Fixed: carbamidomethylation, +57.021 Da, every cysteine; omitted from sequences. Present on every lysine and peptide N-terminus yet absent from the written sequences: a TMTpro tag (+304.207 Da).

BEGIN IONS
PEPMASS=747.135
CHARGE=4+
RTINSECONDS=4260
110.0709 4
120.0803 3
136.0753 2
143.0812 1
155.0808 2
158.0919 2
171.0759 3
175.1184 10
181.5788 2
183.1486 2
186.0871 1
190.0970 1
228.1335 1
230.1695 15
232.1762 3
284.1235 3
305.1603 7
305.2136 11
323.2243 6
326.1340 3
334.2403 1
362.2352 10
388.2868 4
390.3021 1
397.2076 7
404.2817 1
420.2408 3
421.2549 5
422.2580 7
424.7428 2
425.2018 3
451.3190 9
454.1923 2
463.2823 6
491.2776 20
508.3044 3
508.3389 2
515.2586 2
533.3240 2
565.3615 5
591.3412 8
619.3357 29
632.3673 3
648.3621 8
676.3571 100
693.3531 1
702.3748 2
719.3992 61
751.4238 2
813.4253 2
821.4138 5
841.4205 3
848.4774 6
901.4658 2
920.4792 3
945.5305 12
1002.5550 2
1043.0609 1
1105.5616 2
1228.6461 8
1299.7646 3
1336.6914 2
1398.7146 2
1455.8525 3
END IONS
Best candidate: GEQGAPGPSGFQGLP(+15.99)GP(+15.99)P(+15.99)GPPGEGGK [more likely than not]
Neutral mass: 2984.511 Da
Ion assignments: 451.3190 = y1 | 508.3389 = y2 | 565.3615 = y3 | 751.4238 = y5 | 848.4774 = y6 | 424.7428 = y6 2+ | 945.5305 = y7 | 1002.5550 = y8 | 1228.6461 = y10 | 1398.7146 = y12 | 362.2352 = b1 | 491.2776 = b2 | 619.3357 = b3 | 676.3571 = b4 | 901.4658 = b7 | 334.2403 = a1 | 463.2823 = a2 | 591.3412 = a3 | 648.3621 = a4 | 143.0812 = P(+15.99)G-CO internal | 155.0808 = PG internal | 158.0919 = QG-CO internal | 171.0759 = P(+15.99)G internal | 186.0871 = QG internal | 284.1235 = P(+15.99)GP(+15.99) internal | 397.2076 = LP(+15.99)GP(+15.99) internal | 454.1923 = P(+15.99)GP(+15.99)P(+15.99)G internal | 120.0803 = imm(F) | 305.2136 = intact tag

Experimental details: Sample species: Mus musculus. Proteolytic enzyme: trypsin. The peptides were measured on Orbitrap Fusion Lumos.